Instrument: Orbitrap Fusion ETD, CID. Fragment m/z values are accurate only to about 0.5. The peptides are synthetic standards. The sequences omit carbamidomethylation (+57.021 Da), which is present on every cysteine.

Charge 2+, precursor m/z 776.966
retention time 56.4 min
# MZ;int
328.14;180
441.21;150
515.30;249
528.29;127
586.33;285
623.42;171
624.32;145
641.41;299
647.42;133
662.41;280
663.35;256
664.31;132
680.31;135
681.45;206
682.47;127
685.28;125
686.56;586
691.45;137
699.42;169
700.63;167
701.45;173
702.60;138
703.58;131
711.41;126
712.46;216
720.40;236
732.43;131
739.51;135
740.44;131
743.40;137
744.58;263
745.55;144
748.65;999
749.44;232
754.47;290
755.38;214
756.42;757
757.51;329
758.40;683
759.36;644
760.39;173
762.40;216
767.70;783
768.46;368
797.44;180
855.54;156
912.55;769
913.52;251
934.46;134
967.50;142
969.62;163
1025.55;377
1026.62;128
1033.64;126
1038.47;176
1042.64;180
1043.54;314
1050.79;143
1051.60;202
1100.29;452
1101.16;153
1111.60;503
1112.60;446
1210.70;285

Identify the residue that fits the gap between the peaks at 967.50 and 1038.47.
For a gap of 70.97, the match is alanine (A), with residue mass 71.04.

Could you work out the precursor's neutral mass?
The m/z less the proton mass (1.00728), all multiplied by 2, is 1551.917 Da.

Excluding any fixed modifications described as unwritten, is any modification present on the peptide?
None.

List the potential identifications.
TGALGQLGVGLANLLR 99%

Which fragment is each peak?
515.30 → y_4+
586.33 → y_5+
699.42 → y_6+
756.42 → y_7+
855.54 → y_8+
912.55 → y_9+
1025.55 → y_10+
1210.70 → y_12+
662.41 → y_13++
528.29 → b_6+
641.41 → b_7+
797.44 → b_9+
967.50 → b_11+
1038.47 → b_12+
681.45 → y_6-H2O+
623.42 → b_7-H2O+
680.31 → b_8-H2O+
767.70 → prec-H2O++
757.51 → y_7+ iso1
913.52 → y_9+ iso1
1026.62 → y_10+ iso1

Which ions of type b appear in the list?
b6, b7, b9, b11 and b12.

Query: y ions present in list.
y4, y5, y6, y7, y8, y9, y10, y12 and y13.

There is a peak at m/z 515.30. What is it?
At m/z 515.30: y_4+, corresponding to the last 4 residues (NLLR), charge 1+.